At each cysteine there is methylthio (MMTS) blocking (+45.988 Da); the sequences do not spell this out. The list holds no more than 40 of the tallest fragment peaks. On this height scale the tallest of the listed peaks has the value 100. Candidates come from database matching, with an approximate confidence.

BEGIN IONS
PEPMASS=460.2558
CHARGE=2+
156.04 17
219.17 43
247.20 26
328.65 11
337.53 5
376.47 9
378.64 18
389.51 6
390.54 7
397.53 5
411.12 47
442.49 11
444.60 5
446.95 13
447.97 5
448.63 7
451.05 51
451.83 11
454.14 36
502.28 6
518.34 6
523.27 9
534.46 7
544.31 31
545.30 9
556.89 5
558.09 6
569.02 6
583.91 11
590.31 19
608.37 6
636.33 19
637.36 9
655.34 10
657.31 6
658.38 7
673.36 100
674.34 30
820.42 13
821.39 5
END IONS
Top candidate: VFEFIKH (99%)
Mods: none; Monoisotopic mass: 918.4963 Da; Precursor mass error: +0.8 ppm; Bonds covered: 6 of 6; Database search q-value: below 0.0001; From protein: NADH dehydrogenase [ubiquinone] 1 alpha subcomplex subunit 13 (BEMITA_LOCUS9630, A0A9P0ABS4); Residues: 144-150; Taxon: Bemisia tabaci; Order not fixed by the main ion series: none
Marked peaks: [(156.04, "y1"), (219.17, "a2"), (247.20, "b2"), (411.12, "y6(2+)"), (451.05, "precursor-H2O(2+)"), (523.27, "b4"), (544.31, "y4"), (545.30, "y4 13C"), (608.37, "a5"), (636.33, "b5"), (637.36, "b5 13C"), (655.34, "y5-H2O"), (673.36, "y5"), (674.34, "y5 13C"), (820.42, "y6"), (821.39, "y6 13C")]

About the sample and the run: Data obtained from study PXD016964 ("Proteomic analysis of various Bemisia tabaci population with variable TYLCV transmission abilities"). The sample derives from Bemisia tabaci. Experimental condition: material: whole adult insects; medium: cotton seedlings. Digestion enzyme: trypsin. The mass spectrometer used for acquisition was LTQ Orbitrap Velos. MS2 resolution: low (0.5 m/z tolerance).